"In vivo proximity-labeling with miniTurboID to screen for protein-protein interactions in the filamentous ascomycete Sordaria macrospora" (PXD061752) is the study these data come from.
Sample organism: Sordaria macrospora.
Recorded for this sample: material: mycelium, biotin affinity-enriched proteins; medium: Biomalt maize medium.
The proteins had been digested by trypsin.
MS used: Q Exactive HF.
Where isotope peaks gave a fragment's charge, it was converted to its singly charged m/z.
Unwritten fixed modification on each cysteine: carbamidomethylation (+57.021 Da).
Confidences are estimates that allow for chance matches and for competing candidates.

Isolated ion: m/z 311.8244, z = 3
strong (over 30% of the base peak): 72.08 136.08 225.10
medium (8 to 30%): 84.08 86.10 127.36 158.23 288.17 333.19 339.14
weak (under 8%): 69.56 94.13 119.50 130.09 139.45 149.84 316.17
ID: SHNVYWK [leaning]
Peak identities: Imm-V at 72.08, Imm-Y at 136.08, b2+ at 225.10, b3+ at 339.14, y2+ at 333.19, Imm-K-NH3 at 84.08, y1-NH3+ at 130.09, y2-NH3+ at 316.17